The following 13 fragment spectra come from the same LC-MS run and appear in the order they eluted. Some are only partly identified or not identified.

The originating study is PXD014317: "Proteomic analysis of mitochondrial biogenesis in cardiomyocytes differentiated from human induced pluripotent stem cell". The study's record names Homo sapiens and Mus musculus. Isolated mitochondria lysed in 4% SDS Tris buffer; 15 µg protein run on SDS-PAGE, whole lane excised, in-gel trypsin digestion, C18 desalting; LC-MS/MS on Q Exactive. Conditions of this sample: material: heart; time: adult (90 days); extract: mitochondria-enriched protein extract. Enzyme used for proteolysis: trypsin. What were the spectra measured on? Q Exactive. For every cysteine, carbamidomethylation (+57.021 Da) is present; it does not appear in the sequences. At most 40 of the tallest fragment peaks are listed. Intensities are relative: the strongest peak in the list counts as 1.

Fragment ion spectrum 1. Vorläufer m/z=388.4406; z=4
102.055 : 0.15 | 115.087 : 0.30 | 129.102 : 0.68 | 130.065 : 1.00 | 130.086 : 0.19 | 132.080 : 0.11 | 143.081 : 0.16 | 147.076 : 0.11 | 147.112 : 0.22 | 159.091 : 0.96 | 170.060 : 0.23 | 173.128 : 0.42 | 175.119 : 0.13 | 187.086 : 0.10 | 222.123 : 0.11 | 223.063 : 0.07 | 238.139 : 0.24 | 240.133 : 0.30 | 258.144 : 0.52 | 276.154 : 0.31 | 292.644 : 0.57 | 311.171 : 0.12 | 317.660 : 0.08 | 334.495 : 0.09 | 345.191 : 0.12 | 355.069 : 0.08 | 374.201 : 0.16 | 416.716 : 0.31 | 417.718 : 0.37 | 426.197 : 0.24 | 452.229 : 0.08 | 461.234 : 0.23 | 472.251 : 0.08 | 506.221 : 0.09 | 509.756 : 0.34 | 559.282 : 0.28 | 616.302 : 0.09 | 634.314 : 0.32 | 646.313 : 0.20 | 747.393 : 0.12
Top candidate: EKADWSSLSRDEK
Confidence: 99%
PTMs: none
Backbone bonds with an ion: 7 of 12
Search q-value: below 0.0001
Residues whose order the peaks leave open: E1-K2, A3-W5, S9-D11
Identified fragments: 102.055 = a1 | 129.102 = y1-18 | 130.086 = y1-17 | 147.112 = y1 | 159.091 = immonium W | 187.086 = y3-18^2 | 240.133 = b2-18 | 258.144 = b2 | 276.154 = y2 | 311.171 = b3-18 | 317.660 = y5^2 | 374.201 = y6^2 | 417.718 = y7^2 | 426.197 = b4-18 | 452.229 = y8-18^2 | 461.234 = y8^2 | 472.251 = internal LSRD | 616.302 = y5-18 | 634.314 = y5 | 747.393 = y6

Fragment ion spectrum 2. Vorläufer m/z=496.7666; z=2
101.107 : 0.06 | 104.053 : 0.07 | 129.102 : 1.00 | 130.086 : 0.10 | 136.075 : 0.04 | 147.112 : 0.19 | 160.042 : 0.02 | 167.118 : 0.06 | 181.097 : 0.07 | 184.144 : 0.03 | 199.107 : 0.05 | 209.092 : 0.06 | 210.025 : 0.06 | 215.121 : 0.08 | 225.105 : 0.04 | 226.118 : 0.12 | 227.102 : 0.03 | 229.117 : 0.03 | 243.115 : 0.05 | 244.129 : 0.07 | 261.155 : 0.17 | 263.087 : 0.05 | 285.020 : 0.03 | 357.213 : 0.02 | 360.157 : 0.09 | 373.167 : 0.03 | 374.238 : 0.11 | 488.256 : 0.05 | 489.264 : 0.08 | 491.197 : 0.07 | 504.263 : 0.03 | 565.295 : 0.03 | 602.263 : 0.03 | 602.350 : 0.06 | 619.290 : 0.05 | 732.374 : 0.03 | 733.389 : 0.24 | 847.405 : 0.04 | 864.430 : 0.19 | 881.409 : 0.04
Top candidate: KMMLDLNK
Confidence: 99%
PTMs: none
Backbone bonds with an ion: 7 of 7
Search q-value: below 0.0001
Residues whose order the peaks leave open: none
Identified fragments: 101.107 = a1 | 104.053 = immonium M | 129.102 = y1-18 | 130.086 = y1-17 | 147.112 = y1 | 229.117 = internal LD | 243.115 = b2-17 | 244.129 = y2-17 | 261.155 = y2 | 263.087 = internal MM | 357.213 = y3-17 | 360.157 = internal MLD | 373.167 = b3-18 | 374.238 = y3 | 488.256 = precursor-17^2 | 489.264 = y4 | 491.197 = internal MMLD | 504.263 = b4 | 602.263 = b5-17 | 602.350 = y5 | 619.290 = b5 | 732.374 = b6 | 733.389 = y6 | 847.405 = y7-17 | 864.430 = y7

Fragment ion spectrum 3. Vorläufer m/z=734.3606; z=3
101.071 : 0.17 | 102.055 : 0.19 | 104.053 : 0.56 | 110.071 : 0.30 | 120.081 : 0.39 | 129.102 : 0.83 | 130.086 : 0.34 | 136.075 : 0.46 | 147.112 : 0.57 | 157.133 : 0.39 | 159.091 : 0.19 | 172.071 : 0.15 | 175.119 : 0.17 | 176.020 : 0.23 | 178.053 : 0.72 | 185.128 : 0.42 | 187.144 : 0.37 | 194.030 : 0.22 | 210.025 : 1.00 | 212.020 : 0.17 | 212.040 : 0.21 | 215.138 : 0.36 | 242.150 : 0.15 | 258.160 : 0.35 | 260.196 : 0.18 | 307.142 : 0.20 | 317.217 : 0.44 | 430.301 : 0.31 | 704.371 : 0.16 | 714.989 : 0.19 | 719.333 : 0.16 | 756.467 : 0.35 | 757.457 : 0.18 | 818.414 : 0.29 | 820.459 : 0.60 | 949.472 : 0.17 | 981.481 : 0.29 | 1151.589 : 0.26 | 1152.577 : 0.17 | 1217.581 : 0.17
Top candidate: LTGSYNTMVGNNEGSM[Oxidation]VLGLK
Confidence: 90%
PTMs: oxidation on M16
Backbone bonds with an ion: 6 of 20
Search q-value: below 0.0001
Residues whose order the peaks leave open: L1-T2, G3-E13, G14-V17
Identified fragments: 102.055 = immonium E | 104.053 = immonium M | 129.102 = y1-18 | 130.086 = y1-17 | 136.075 = immonium Y | 147.112 = y1 | 187.144 = a2 | 215.138 = b2 | 260.196 = y2 | 317.217 = y3 | 430.301 = y4 | 719.333 = b7-18 | 820.459 = y8 | 1217.581 = y12-17

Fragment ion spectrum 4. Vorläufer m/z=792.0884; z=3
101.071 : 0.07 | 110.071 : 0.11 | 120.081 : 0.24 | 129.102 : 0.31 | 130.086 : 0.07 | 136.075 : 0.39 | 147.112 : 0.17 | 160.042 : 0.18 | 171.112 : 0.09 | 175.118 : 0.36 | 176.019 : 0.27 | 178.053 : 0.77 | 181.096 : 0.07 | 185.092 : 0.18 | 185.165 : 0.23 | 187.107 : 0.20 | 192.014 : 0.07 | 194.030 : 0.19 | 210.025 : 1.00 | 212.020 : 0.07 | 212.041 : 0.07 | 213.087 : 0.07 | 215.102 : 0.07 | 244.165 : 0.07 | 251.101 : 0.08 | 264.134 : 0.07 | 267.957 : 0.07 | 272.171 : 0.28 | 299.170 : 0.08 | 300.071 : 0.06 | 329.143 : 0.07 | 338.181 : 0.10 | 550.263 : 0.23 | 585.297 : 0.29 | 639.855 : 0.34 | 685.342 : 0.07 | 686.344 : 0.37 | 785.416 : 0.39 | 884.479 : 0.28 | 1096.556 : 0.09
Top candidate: GLLATQQAEPSPPSIVVTPSEPR
Confidence: 90%
PTMs: none
Backbone bonds with an ion: 8 of 22
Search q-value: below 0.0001
Residues whose order the peaks leave open: G1-L2, L3-S11, P12-I15, P19-E21
Identified fragments: 101.071 = immonium Q | 171.112 = b2 | 175.118 = y1 | 272.171 = y2 | 329.143 = internal QAE | 585.297 = y5 | 639.855 = y12^2 | 686.344 = y6 | 785.416 = y7 | 884.479 = y8 | 1096.556 = b11

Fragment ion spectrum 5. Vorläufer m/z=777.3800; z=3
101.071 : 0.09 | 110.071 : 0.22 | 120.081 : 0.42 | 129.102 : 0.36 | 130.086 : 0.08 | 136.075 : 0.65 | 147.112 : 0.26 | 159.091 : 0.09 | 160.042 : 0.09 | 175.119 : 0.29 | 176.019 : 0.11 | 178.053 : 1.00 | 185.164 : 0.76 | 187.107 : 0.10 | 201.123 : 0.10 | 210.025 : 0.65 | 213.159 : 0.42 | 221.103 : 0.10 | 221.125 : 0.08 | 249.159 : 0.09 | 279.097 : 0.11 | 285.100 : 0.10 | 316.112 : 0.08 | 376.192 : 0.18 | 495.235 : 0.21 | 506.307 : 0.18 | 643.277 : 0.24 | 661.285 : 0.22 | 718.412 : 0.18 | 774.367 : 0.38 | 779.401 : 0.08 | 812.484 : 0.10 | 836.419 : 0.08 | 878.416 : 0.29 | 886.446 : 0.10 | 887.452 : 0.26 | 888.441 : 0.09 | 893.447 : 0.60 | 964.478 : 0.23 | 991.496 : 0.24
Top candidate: M[Oxidation]HPLPGTQLLDM[Oxidation]AGGTGDIAFR
Confidence: 90%
PTMs: oxidation on M1 and oxidation on M12
Backbone bonds with an ion: 10 of 21
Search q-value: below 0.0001
Residues whose order the peaks leave open: M1-H2, P3-L4, P5-Q8, L10-M12, T16-D18, I19-F21
Identified fragments: 101.071 = immonium Q | 110.071 = immonium H | 120.081 = immonium F | 175.119 = y1 | 221.103 = b2-64 | 285.100 = b2 | 376.192 = y3-17 | 495.235 = b4 | 506.307 = y4 | 779.401 = y7 | 836.419 = y8 | 878.416 = b8 | 893.447 = y9 | 964.478 = y10 | 991.496 = b9

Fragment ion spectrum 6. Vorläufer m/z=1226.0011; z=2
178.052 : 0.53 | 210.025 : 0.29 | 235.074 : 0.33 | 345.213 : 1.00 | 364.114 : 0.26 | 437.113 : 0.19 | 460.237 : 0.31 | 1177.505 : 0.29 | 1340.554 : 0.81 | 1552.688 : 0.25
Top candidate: M[Oxidation]SEM[Oxidation]CEVLVYDSWEAEDPTK
Confidence: 90%
PTMs: oxidation on M1 and oxidation on M4
Backbone bonds with an ion: 7 of 19
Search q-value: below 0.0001
Residues whose order the peaks leave open: M1-S2, M4-V7, L8-V9, D11-E16, P18-K20
Identified fragments: 235.074 = b2 | 345.213 = y3 | 364.114 = b3 | 437.113 = internal EM[Oxidation]C | 460.237 = y4 | 1177.505 = y10 | 1340.554 = y11 | 1552.688 = y13

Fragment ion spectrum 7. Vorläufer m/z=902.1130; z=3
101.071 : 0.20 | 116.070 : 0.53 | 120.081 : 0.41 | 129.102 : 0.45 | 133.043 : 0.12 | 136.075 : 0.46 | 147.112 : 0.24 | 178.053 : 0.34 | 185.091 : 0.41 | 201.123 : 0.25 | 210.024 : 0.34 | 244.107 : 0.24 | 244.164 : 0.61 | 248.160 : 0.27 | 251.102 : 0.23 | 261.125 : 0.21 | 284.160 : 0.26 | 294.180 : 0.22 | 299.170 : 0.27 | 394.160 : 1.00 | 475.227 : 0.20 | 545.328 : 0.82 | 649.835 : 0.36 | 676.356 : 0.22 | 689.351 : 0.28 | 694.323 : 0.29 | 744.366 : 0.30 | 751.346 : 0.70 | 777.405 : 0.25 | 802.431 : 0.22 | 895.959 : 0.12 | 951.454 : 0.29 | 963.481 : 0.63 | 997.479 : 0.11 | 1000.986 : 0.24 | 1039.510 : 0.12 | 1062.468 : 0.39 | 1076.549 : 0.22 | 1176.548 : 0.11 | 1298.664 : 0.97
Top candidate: GLQVVEHACSVTSLM[Oxidation]LGETMPSITK
Confidence: 90%
PTMs: oxidation on M15
Backbone bonds with an ion: 8 of 24
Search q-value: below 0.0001
Residues whose order the peaks leave open: G1-Q3, V4-M15, G17-E18, P21-I23
Identified fragments: 101.071 = immonium Q | 116.070 = y2-17^2 | 129.102 = y1-18 | 133.043 = immonium C(cam) | 147.112 = y1 | 248.160 = y2 | 299.170 = b3 | 545.328 = y5 | 676.356 = y6 | 777.405 = y7 | 963.481 = y9 | 1076.549 = y10

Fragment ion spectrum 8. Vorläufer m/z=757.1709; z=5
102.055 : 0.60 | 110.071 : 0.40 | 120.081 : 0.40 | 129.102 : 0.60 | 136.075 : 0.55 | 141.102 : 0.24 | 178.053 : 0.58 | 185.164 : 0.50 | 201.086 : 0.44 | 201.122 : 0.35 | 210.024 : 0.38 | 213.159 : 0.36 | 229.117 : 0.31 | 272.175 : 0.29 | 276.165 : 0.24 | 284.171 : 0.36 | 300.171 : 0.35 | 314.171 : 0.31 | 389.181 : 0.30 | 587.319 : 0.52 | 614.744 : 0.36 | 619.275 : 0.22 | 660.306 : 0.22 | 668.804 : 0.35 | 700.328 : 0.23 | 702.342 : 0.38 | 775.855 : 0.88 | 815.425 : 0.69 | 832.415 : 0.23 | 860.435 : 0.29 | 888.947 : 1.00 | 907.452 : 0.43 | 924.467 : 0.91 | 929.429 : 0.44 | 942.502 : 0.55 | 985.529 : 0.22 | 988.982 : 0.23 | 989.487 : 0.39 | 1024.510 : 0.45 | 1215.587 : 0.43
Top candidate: EMIESM[Oxidation]KEGSVVVDLAAEAGGNFETTKPGELYVHK
Confidence: 65%
Also possible: EM[Oxidation]IESMKEGSVVVDLAAEAGGNFETTKPGELYVHK (prob. 25%)
Same sequence; the site is what is uncertain.
Identified fragments (best match): 102.055 = a1 | 110.071 = immonium H | 120.081 = immonium F | 129.102 = y1-18 | 136.075 = immonium Y | 201.086 = internal AE | 201.122 = internal DL-28 | 229.117 = internal DL | 284.171 = y2 | 314.171 = internal VVD | 619.275 = b11^2 | 668.804 = b12^2 | 775.855 = b14^2 | 860.435 = y15^2 | 888.947 = y16^2 | 924.467 = y17^2 | 942.502 = y8 | 988.982 = y18^2 | 989.487 = y18^2 M+1 | 1024.510 = y19^2
Apparently also in the isolation window: LWDDGIIDPVDTR, 2+, precursor 757.88. Ions: 276.165 = y2 | 300.171 = b2 | 700.328 = b6 | 702.342 = y6 | 815.425 = y7 | 985.529 = y9 | 1215.587 = y11

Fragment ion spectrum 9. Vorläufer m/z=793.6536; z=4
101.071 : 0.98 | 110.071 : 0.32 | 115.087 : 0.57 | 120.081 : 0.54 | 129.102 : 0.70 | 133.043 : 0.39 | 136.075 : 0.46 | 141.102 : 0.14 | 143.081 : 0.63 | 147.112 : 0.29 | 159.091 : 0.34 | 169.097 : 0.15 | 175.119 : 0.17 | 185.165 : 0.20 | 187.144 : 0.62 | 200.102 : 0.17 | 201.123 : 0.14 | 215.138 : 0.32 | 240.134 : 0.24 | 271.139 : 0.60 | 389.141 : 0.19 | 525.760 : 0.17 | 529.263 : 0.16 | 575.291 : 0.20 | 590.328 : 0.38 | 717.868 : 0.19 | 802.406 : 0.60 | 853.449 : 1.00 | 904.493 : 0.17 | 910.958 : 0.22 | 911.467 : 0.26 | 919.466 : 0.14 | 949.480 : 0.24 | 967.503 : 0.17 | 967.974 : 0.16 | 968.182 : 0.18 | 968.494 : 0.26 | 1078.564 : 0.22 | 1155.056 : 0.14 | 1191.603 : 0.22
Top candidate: AAQIGAHTLSGACLDPAAFKELFPDWKEK
Confidence: 90%
PTMs: only the fixed ones
Backbone bonds with an ion: 12 of 28
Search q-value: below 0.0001
Residues whose order the peaks leave open: I4-L9, S10-A12, P16-K20, E21-L22, P24-D25, W26-E28
Identified fragments: 101.071 = immonium Q | 110.071 = immonium H | 115.087 = a2 | 120.081 = immonium F | 129.102 = y1-18 | 133.043 = immonium C(cam) | 141.102 = internal PA-28 | 143.081 = b2 | 147.112 = y1 | 159.091 = immonium W | 169.097 = internal PA | 187.144 = internal TL-28 | 200.102 = internal AQ | 201.123 = internal LS | 215.138 = internal TL | 240.134 = internal PAA | 271.139 = b3 | 590.328 = y4 | 802.406 = y6 | 853.449 = y14^2 | 910.958 = y15^2 | 911.467 = y15^2 M+1 | 949.480 = y7 | 967.503 = y16^2 | 1078.564 = b12 | 1155.056 = y20^2 | 1191.603 = y9

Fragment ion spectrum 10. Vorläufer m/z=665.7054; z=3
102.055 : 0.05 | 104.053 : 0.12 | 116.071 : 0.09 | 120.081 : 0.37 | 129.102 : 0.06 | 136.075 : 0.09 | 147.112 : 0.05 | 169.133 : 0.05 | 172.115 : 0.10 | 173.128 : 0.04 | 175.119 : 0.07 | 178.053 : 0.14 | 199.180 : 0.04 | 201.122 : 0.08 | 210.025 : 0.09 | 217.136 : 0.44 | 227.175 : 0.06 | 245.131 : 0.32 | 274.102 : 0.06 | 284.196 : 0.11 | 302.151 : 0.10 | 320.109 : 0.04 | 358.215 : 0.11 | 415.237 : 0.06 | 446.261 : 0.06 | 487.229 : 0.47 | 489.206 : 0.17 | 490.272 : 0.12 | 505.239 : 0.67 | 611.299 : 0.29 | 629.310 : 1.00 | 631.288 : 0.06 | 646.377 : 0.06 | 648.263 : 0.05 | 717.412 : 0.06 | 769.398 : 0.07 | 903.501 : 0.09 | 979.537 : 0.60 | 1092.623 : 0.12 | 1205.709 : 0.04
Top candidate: MLLMMGLLLPLTYAMKR
Confidence: 90%
PTMs: none
Backbone bonds with an ion: 7 of 16
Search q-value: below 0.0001
Residues whose order the peaks leave open: M1-L2, M4-L7, P10-L11, T12-K16
Identified fragments: 104.053 = immonium M | 136.075 = immonium Y | 175.119 = y1 | 217.136 = a2 | 245.131 = b2 | 284.196 = internal GLL | 302.151 = internal MGL | 320.109 = internal MMG | 358.215 = b3 | 415.237 = internal MGLL | 490.272 = y8^2 | 769.398 = y6 | 979.537 = y8 | 1092.623 = y9 | 1205.709 = y10

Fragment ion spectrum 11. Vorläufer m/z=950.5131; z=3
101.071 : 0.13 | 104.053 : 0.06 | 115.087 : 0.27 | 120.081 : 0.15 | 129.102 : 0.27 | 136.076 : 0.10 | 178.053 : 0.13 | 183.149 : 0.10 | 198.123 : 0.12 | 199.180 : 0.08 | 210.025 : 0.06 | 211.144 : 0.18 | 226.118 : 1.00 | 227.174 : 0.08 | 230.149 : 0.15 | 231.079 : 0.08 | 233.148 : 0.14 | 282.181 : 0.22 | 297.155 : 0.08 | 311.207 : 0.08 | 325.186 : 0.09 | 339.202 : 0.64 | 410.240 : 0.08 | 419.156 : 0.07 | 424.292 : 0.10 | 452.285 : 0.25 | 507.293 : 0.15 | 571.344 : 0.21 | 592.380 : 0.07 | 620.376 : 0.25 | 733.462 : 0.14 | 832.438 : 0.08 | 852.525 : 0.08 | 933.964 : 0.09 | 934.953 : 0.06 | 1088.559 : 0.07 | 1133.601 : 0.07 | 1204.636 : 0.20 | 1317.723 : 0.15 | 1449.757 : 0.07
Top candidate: TKPNLMFSTLAIMSTM[Oxidation]TLPLAPQLIT
Confidence: 45%
Also possible: TKPNLMFSTLAIM[Oxidation]STMTLPLAPQLIT (prob. 40%)
Same sequence; the site is what is uncertain.
Identified fragments (best match): 101.071 = immonium Q | 104.053 = immonium M | 120.081 = immonium F | 230.149 = b2 | 233.148 = y2 | 282.181 = internal PLA | 297.155 = internal APQ | 325.186 = internal PNL | 339.202 = internal PQL | 410.240 = internal LAPQ | 452.285 = internal PQLI | 507.293 = internal PLAPQ | 571.344 = y5 | 620.376 = internal PLAPQL | 832.438 = b7 | 852.525 = y8 | 933.964 = b17-18^2 | 1133.601 = b10 | 1204.636 = b11 | 1317.723 = b12

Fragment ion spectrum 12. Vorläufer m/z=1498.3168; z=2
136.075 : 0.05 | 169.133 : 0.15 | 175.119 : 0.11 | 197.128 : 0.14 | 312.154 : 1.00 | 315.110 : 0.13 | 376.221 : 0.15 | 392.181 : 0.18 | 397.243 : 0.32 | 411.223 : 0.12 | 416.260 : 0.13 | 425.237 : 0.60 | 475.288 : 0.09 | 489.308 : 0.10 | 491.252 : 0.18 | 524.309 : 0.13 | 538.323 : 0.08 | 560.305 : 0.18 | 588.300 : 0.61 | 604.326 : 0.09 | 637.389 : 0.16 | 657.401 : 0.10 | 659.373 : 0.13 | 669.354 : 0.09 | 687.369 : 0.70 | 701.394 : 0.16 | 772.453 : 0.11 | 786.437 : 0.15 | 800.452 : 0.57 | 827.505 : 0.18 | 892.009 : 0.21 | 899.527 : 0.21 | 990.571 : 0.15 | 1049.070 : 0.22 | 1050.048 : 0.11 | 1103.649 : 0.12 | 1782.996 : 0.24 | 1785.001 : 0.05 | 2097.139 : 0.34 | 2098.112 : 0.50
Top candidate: IVPVDIYVPGCPPTAEALLYGILQLQR
Confidence: 90%
PTMs: only the fixed ones
Backbone bonds with an ion: 11 of 26
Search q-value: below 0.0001
Residues whose order the peaks leave open: I1-D5, P9-C11, P12-L18, G21-I22, L23-Q24, L25-Q26
Identified fragments: 136.075 = immonium Y | 175.119 = y1 | 312.154 = internal PVD | 315.110 = internal PGC | 376.221 = internal IYV | 392.181 = internal DIY | 411.223 = internal VPVD | 416.260 = y3 | 425.237 = internal PVDI | 491.252 = internal VDIY | 524.309 = b5 | 588.300 = internal PVDIY | 637.389 = b6 | 657.401 = y5 | 687.369 = internal PVDIYV | 772.453 = a7 | 786.437 = y14-17^2 | 800.452 = b7 | 827.505 = y7 | 892.009 = y16^2 | 899.527 = b8 | 990.571 = y8 | 1049.070 = y19^2 | 1103.649 = y9 | 1782.996 = y16 | 2097.139 = y19

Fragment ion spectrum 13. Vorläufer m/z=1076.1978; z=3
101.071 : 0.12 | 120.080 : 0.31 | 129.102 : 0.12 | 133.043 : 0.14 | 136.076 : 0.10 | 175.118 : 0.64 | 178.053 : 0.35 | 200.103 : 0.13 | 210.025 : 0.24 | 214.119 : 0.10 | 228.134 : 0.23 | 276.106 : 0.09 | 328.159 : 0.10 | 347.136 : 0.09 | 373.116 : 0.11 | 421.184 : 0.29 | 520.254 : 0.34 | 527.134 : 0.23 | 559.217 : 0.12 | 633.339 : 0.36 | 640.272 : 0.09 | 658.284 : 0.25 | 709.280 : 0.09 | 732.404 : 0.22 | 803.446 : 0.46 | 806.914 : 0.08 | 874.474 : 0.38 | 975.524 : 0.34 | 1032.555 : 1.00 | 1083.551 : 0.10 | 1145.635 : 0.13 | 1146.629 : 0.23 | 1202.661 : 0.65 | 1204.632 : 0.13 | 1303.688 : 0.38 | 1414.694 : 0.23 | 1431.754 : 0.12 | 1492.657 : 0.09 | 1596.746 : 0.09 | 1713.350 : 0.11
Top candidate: SVCETVLM[Oxidation]DFDALVQAQTGLGTAAVIVMDR
Confidence: 99%
PTMs: oxidation on M8
Backbone bonds with an ion: 15 of 29
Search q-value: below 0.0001
Residues whose order the peaks leave open: S1-C3, E4-V14, Q15-A16, M28-D29
Identified fragments: 101.071 = immonium Q | 120.080 = immonium F | 133.043 = immonium C(cam) | 175.118 = y1 | 200.103 = internal QA | 228.134 = internal VQ | 328.159 = internal QAQ | 347.136 = b3 | 421.184 = y3 | 520.254 = y4 | 559.217 = b5-18 | 633.339 = y5 | 658.284 = b6-18 | 732.404 = y6 | 803.446 = y7 | 806.914 = y16-18^2 | 874.474 = y8 | 975.524 = y9 | 1032.555 = y10 | 1145.635 = y11 | 1202.661 = y12 | 1303.688 = y13 | 1431.754 = y14 | 1596.746 = b14